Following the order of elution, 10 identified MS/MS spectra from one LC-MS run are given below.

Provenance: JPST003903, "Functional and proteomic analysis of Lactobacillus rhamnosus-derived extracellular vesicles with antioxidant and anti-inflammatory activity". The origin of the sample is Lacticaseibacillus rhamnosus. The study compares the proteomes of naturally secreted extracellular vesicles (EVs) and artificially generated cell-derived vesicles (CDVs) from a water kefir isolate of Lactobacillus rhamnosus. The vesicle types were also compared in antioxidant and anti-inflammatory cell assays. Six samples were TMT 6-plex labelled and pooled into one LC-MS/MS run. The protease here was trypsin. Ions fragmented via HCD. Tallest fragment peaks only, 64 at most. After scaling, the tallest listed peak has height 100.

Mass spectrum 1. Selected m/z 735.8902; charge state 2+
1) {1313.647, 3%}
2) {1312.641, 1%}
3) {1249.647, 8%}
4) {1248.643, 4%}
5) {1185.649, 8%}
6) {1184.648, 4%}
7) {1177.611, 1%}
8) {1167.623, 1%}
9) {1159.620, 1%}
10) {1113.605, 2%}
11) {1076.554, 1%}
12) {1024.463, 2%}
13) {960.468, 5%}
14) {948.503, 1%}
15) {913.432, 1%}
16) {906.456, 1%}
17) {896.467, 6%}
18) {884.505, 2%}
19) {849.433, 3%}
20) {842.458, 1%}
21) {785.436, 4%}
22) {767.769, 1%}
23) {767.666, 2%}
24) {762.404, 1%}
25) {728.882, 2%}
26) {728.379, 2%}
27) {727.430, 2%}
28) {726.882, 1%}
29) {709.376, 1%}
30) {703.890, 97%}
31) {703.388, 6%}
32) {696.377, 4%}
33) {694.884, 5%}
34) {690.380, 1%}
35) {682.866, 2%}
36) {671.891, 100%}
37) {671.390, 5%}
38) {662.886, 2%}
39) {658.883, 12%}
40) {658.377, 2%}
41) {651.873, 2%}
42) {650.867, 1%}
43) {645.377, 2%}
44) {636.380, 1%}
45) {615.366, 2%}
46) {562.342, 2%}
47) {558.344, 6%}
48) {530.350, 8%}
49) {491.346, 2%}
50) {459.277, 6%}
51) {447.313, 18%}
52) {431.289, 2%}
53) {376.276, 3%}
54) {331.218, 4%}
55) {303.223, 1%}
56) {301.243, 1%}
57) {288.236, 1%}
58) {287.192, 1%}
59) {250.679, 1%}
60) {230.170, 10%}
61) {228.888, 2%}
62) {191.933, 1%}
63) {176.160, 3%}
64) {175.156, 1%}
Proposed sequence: [TMT6plex]-TQVGM[Oxidation]M[Oxidation]DAK[TMT6plex]
Chance of being right: 0.90
Formula: C55[13C]8H109N13[15N]2O20S2; Matched intensity: 45%; Protein match: Elongation factor Ts (tsf, A0A2A5L7B6)
Matched peaks:
ion	m/z
cleaved tag	230.170
a1	303.223
b1	331.218
y1	376.276
y2	447.313
b2	459.277
a3	530.350
b3	558.344
y3	562.342
b4	615.366
y4-CH4SO	645.377
precursor-CH4SO^2	703.890
y4	709.376
precursor-H2O^2	726.882
b5	762.404
y6-CH4SO	849.433
y6	913.432
y7-CH4SO	948.503
b7-CH4SO	960.468
b7	1024.463
y8-CH4SO	1076.554

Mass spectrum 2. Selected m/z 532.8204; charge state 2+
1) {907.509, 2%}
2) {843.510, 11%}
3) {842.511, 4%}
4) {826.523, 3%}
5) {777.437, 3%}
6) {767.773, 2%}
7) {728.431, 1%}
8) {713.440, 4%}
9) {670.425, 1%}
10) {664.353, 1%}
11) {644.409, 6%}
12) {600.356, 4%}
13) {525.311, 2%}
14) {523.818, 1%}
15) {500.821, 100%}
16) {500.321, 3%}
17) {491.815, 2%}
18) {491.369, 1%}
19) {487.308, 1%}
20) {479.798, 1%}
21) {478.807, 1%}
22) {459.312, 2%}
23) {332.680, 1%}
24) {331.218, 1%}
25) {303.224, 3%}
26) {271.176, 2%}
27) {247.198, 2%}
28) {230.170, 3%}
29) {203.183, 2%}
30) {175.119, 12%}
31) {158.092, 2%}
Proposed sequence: [TMT6plex]-TM[Oxidation]VSLLR
Chance of being right: 0.85
Formula: C43[13C]4H86N11[15N]O13S; Matched intensity: 75%; Protein match: Chromosome partitioning protein ParB (BWR10_11270, A0A0D6U674)
Matched peaks:
ion	m/z
y1-NH3	158.092
y1	175.119
cleaved tag	230.170
y2-NH3	271.176
a1	303.224
b1	331.218
precursor-CH4SO^2	500.821
precursor-H2O^2	523.818
b4-CH4SO	600.356
b4	664.353
y6-CH4SO	670.425
b5-CH4SO	713.440
b5	777.437
b6-CH4SO	826.523

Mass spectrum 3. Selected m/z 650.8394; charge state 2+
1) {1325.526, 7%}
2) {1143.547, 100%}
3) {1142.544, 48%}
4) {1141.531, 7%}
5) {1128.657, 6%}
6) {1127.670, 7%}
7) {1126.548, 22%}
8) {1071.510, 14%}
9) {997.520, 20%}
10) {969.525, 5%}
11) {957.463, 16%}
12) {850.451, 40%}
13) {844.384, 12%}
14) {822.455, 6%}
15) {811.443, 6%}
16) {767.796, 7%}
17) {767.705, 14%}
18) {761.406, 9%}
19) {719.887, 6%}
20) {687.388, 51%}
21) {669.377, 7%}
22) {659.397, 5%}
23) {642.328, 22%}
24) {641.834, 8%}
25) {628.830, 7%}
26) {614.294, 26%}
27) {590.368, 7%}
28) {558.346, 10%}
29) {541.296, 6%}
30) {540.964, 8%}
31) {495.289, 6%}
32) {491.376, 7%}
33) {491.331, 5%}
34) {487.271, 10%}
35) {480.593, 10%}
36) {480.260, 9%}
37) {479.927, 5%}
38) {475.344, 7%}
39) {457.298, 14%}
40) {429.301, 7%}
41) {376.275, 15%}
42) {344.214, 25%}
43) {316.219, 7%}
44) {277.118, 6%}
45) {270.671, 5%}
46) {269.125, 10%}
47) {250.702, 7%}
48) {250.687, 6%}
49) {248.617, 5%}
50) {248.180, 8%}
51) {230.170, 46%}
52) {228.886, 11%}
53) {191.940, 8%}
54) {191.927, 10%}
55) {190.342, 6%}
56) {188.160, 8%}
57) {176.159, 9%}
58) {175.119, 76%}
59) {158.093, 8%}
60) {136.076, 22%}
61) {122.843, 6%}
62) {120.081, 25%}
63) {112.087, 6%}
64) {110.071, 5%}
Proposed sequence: [TMT6plex]-NLTEYFER
Chance of being right: 0.99
Formula: C56[13C]4H90N13[15N]O18; Matched intensity: 51%
Matched peaks:
ion	m/z
imm(R-NH3)	112.087
imm(F)	120.081
imm(Y)	136.076
y1-NH3	158.093
y1	175.119
cleaved tag	230.170
FE internal	277.118
a1	316.219
b1	344.214
a2	429.301
b2	457.298
b3	558.346
y4	614.294
precursor-H2O^2	641.834
precursor-NH3^2	642.328
a4	659.397
b4-H2O	669.377
b4	687.388
a5	822.455
y6	844.384
b5	850.451
y7	957.463
a6	969.525
b6	997.520

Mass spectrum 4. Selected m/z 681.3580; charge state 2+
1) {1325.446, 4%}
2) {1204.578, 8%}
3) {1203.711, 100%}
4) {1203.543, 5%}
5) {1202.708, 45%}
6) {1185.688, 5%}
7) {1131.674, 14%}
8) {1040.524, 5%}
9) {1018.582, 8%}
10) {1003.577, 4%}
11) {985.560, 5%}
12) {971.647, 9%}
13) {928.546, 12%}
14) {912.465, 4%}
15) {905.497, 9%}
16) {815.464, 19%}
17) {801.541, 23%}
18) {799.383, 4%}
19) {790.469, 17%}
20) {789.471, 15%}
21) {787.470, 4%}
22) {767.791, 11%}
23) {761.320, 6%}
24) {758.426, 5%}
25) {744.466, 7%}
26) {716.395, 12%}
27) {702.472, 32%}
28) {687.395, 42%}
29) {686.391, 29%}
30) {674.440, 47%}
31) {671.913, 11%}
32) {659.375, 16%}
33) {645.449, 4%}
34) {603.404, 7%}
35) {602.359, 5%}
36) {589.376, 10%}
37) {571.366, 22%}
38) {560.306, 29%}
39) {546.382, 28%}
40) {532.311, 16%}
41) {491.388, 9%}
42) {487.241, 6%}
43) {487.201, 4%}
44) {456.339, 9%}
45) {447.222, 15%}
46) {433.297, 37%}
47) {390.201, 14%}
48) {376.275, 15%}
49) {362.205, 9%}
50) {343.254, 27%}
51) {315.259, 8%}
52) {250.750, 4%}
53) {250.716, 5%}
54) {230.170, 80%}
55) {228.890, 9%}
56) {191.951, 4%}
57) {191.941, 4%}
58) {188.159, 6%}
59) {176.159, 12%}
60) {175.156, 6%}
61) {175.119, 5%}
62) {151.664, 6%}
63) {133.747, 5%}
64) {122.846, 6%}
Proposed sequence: [TMT6plex]-YENYLQFR
Chance of being right: 0.90
Formula: C61[13C]4H93N14[15N]O17; Matched intensity: 10%; Protein match: Small ribosomal subunit biogenesis GTPase RsgA (rsgA, A0AAP8J0X8)
Matched peaks:
ion	m/z
y1	175.119
cleaved tag	230.170
b4	799.383
b5	912.465
b6	1040.524

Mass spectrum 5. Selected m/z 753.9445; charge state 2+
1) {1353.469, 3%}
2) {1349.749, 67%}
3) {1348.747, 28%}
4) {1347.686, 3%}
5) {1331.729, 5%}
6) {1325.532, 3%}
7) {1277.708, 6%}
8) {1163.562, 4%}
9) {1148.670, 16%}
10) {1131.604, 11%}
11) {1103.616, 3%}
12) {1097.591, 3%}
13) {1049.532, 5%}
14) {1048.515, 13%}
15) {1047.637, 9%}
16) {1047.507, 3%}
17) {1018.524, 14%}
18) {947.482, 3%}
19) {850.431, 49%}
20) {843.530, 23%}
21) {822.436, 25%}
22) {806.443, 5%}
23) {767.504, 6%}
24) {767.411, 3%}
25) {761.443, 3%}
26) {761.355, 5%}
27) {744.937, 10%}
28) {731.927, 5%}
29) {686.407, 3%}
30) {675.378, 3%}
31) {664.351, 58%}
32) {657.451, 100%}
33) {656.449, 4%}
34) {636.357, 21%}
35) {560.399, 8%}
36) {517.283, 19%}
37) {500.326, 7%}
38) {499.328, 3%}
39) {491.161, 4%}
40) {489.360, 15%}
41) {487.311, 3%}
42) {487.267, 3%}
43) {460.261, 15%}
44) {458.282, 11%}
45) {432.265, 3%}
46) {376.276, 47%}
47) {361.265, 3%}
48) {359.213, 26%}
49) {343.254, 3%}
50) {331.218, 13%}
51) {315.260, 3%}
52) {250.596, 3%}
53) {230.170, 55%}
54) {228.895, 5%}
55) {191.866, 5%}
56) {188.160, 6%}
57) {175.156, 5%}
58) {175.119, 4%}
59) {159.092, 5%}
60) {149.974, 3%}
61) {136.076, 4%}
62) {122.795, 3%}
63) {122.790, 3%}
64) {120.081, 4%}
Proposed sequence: [TMT6plex]-ETGFWPAIK[TMT6plex]
Chance of being right: 0.99
Formula: C67[13C]8H113N13[15N]2O17; Matched intensity: 67%
Matched peaks:
ion	m/z
imm(F)	120.081
imm(W)	159.092
cleaved tag	230.170
a1	331.218
b1	359.213
y1	376.276
a2	432.265
b2	460.261
y2	489.360
b3	517.283
y3	560.399
a4	636.357
y4	657.451
b4	664.351
precursor-H2O^2	744.937
a5	822.436
y5	843.530
b5	850.431
b6	947.482
b7	1018.524
a8	1103.616
b8	1131.604
y8	1148.670

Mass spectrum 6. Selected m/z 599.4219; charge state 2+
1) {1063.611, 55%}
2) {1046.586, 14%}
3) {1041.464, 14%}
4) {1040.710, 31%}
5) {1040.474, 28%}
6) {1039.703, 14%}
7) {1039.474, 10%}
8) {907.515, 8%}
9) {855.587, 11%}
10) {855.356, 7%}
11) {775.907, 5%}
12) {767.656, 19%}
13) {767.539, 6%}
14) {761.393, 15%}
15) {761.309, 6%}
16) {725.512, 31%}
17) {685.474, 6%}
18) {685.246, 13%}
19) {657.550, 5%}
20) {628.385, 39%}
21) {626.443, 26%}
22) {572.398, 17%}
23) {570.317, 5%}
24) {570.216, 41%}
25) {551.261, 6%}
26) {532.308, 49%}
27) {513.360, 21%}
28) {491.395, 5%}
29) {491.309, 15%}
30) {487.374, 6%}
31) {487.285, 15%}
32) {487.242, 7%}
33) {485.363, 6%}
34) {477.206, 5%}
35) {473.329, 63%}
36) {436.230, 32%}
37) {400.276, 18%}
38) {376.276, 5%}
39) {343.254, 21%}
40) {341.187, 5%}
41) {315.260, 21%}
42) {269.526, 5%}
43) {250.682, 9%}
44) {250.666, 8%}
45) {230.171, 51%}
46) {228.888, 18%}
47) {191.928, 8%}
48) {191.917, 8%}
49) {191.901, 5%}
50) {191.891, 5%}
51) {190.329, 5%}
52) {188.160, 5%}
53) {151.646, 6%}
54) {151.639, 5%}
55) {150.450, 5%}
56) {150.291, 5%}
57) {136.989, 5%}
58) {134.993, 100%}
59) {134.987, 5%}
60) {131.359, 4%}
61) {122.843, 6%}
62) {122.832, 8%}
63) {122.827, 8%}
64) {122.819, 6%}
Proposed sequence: [TMT6plex]-IGLLVPK[TMT6plex]
Chance of being right: 0.99
Formula: C52[13C]8H106N10[15N]2O12; Matched intensity: 29%; Protein match: WelF (welF, Q58Z25)
Matched peaks:
ion	m/z
cleaved tag	230.171
a1	315.260
b1	343.254
y1	376.276
b2	400.276
y2	473.329
a3	485.363
b3	513.360
y3	572.398
b4	626.443
y4	685.474
b5	725.512
y6	855.587

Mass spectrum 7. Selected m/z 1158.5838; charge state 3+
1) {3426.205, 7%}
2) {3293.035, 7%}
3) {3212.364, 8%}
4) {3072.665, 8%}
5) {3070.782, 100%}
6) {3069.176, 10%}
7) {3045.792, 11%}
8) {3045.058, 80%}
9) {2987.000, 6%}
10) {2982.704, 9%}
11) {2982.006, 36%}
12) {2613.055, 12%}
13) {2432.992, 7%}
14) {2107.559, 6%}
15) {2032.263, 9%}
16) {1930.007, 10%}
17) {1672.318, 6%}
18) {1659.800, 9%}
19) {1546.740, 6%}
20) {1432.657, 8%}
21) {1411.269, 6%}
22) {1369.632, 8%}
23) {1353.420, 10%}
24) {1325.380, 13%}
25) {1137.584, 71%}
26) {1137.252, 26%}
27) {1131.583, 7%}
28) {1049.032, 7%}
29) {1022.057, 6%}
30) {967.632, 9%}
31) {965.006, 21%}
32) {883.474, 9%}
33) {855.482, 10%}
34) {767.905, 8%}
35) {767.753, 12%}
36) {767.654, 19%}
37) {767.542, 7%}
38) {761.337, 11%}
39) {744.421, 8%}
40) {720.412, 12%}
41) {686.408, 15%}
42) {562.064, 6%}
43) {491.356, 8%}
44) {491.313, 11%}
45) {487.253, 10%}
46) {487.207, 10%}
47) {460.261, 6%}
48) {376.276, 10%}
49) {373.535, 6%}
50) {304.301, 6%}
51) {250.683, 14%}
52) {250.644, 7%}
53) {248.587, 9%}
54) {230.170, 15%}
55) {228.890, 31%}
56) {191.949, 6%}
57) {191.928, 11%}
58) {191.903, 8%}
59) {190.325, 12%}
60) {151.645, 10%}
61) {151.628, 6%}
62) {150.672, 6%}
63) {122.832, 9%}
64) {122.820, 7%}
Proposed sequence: [TMT6plex]-TEFLYM[Oxidation]DSAELPTEDDQFEAYK[TMT6plex]K[TMT6plex]
Chance of being right: 0.90
Formula: C148[13C]12H240N29[15N]3O51S; Matched intensity: 24%; Protein match: Phosphoenolpyruvate-protein phosphotransferase (ptsP, A0AAP8LWJ1)
Matched peaks:
ion	m/z
cleaved tag	230.170
y1	376.276
b2	460.261
y7^2	686.408
b4	720.412
a5	855.482
b5	883.474
y12^2	965.006
y4	967.632
precursor-CH4SO^3	1137.252
precursor-CH4SO^3+i	1137.584
b10	1432.657

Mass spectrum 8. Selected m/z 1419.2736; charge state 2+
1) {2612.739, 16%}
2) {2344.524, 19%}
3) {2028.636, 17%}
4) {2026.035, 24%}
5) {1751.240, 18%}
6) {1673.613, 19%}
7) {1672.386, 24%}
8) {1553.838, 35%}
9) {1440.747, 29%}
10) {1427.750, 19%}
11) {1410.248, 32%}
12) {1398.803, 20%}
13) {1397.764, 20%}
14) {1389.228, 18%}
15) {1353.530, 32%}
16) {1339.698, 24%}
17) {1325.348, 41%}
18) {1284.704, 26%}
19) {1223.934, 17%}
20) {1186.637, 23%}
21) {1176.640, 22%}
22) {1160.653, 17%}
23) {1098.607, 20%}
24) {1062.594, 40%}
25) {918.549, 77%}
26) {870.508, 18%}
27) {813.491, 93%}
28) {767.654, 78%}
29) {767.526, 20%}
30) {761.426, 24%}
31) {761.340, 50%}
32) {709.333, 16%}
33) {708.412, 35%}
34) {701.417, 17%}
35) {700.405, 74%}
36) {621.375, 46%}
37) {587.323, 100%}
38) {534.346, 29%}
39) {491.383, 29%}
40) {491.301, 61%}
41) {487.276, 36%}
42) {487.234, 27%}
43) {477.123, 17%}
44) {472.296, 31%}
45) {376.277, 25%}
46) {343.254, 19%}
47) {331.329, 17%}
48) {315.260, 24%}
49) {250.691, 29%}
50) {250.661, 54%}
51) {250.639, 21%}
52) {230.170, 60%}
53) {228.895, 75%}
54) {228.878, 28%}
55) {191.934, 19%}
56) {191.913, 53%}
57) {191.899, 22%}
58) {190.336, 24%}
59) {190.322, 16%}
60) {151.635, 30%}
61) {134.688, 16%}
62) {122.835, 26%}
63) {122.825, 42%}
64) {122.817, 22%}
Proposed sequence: [TMT6plex]-IEDLIGNNSVLTYNGSPLSSGTK[TMT6plex]
Chance of being right: 0.99
Formula: C118[13C]8H207N29[15N]2O42; Matched intensity: 42%; Protein match: Transcriptional regulator (BWR10_10585, A0A0D6U5T3)
Matched peaks:
ion	m/z
cleaved tag	230.170
a1	315.260
b1	343.254
y1	376.277
b2	472.296
y3	534.346
b3	587.323
y4	621.375
b4	700.405
y5	708.412
b5	813.491
b6	870.508
y7	918.549
y9	1062.594
b8	1098.607
y10	1176.640
b10	1284.704
y11	1339.698
b11	1397.764
precursor-H2O^2	1410.248
y12	1440.747
y13	1553.838

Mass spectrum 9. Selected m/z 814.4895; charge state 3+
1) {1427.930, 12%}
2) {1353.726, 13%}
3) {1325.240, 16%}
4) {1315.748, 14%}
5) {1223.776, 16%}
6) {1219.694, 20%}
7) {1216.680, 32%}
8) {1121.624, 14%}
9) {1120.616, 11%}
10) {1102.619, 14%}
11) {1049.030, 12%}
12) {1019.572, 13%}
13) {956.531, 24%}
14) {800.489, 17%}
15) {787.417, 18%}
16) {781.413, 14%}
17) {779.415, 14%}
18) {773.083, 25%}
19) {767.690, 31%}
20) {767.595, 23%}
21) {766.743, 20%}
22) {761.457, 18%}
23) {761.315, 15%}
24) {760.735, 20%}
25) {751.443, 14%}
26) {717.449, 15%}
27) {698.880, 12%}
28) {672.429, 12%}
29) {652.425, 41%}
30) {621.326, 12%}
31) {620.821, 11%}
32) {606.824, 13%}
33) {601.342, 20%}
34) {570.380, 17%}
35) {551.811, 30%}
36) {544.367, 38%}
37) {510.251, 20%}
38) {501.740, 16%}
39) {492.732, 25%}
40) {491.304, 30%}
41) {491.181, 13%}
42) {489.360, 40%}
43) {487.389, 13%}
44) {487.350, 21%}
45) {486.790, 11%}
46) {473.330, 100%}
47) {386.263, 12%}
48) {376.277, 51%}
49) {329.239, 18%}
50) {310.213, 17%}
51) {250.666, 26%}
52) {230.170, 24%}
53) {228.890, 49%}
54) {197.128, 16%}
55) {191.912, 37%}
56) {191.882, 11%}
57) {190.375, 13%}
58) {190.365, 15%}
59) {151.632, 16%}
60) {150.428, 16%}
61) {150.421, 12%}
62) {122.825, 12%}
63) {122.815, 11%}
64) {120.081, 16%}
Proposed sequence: [TMT6plex]-AVFGIGSSATVPVLLQQAPK[TMT6plex]
Chance of being right: 0.90
Formula: C107[13C]8H191N25[15N]2O30; Matched intensity: 27%
Matched peaks:
ion	m/z
imm(F)	120.081
cleaved tag	230.170
PVL internal	310.213
y1	376.277
y2	473.330
y3	544.367
y4	672.429
b5	717.449
y5	800.489
b9	1019.572
b10-H2O	1102.619
b10	1120.616
b10+i	1121.624
b11	1219.694

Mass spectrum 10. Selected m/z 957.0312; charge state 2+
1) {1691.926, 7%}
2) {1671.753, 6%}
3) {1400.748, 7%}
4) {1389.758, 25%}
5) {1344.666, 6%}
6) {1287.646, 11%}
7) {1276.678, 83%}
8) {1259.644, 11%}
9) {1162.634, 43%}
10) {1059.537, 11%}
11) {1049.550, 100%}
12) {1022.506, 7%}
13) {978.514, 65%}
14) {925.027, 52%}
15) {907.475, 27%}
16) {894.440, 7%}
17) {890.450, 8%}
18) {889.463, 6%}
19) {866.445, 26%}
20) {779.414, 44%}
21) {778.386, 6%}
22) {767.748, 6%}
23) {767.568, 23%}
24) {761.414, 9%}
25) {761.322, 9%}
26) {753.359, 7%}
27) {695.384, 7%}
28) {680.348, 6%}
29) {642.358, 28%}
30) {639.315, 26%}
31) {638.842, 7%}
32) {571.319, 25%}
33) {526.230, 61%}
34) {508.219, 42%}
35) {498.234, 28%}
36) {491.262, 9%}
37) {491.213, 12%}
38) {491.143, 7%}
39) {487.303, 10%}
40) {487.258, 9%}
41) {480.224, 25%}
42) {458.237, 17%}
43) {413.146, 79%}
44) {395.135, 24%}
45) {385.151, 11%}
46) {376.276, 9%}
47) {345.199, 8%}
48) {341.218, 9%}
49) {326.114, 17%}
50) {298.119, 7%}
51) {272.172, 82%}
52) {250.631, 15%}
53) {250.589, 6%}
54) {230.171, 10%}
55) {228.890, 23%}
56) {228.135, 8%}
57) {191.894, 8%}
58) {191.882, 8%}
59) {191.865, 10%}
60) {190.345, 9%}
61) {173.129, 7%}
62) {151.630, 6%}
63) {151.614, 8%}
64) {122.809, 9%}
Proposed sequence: [TMT6plex]-DSFTVDQIAAM[Oxidation]IK[TMT6plex]
Chance of being right: 0.90
Formula: C79[13C]8H143N17[15N]2O26S; Matched intensity: 15%
Matched peaks:
ion	m/z
cleaved tag	230.171
b1	345.199
y1	376.276
b4	680.348
b5-H2O	761.414
b5	779.414
a6	866.445
b6	894.440
precursor-CH4SO^2	925.027
b7	1022.506
b10-H2O	1259.644